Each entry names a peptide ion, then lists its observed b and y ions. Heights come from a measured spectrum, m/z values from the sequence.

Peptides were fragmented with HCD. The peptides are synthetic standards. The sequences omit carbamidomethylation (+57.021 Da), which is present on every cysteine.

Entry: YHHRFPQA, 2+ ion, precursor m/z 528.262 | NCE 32
301.130	52	b2+
315.166	5	y3+
378.201	10	y6++
446.730	34	y7++
462.235	5	y4+
483.738	5	b7++
618.336	16	y5+
741.358	4	b5+
755.395	100	y6+

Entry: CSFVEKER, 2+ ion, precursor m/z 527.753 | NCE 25
175.119	58	y1+
248.070	50	b2+
304.162	16	y2+
395.138	46	b3+
404.222	52	y6++
432.257	40	y3+
447.738	22	y7++
494.207	22	b4+
561.299	100	y4+
623.249	6	b5+
660.367	94	y5+
807.436	90	y6+
880.387	36	b7+
894.468	20	y7+

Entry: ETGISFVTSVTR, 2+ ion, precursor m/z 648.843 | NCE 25
175.119	2	y1+
231.098	8	b2+
276.167	5	y2+
288.119	17	b3+
375.235	4	y3+
401.203	9	b4+
448.745	2	y8++
462.267	12	y4+
488.235	3	b5+
563.315	39	y5+
584.322	1	y11++
635.304	2	b6+
662.383	36	y6+
734.372	1	b7+
809.452	35	y7+
896.484	100	y8+
1009.568	4	y9+
1066.589	18	y10+

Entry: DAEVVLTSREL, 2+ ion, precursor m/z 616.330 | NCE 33
132.102	2	y1+
187.071	46	b2+
316.114	100	b3+
415.182	39	b4+
417.246	5	y3+
486.261	3	b9++
504.278	19	y4+
514.251	9	b5+
605.325	53	y5+
718.409	83	y6+
817.478	93	y7+
916.546	30	y8+
971.516	3	b9+
1045.589	5	y9+
1100.558	1	b10+

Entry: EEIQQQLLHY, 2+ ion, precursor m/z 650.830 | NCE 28
182.081	4	y1+
259.092	93	b2+
319.140	68	y2+
372.177	16	b3+
432.224	37	y3+
465.246	21	y7++
500.235	9	b4+
521.788	30	y8++
545.308	52	y4+
560.293	3	b9++
586.309	2	y9++
628.294	6	b5+
673.367	52	y5+
756.352	4	b6+
801.425	100	y6+
869.436	5	b7+
929.484	88	y7+
982.520	3	b8+
1042.568	52	y8+
1171.611	2	y9+

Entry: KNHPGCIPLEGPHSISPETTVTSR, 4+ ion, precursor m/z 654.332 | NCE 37
175.119	26	y1+
243.145	8	b2+
262.151	16	y2+
267.643	7	b5++
302.153	11	b8+++
347.658	30	b6++
363.199	100	y3+
380.204	56	b3+
404.200	25	b7++
445.733	10	y8++
452.727	9	b8++
462.267	83	y4+
471.244	2	y13+++
477.257	5	b4+
479.907	3	b13+++
489.249	2	y9++
508.917	2	b14+++
509.269	4	b9++
534.278	10	b5+
563.315	79	y5+
573.790	3	b10++
603.311	28	y17+++
607.974	2	b17+++
657.836	4	y12++
664.362	89	y6+
694.309	30	b6+
706.362	8	y13++
718.353	14	b20+++
719.356	16	b13++
734.873	6	y14++
762.872	16	b14++
793.405	21	y7+
799.394	7	y15++
807.393	34	b7+
819.414	6	b15++
829.408	1	y23+++
855.936	8	y16++
862.930	26	b16++
890.458	43	y8+
904.446	38	b8+
911.457	2	b17++
975.978	5	b18++
977.490	42	y9+
1017.530	5	b9+
1026.502	1	b19++
1090.574	12	y10+
1146.572	9	b10+
1177.606	19	y11+
1203.594	4	b11+
1314.665	3	y12+
1411.718	3	y13+
1468.739	2	y14+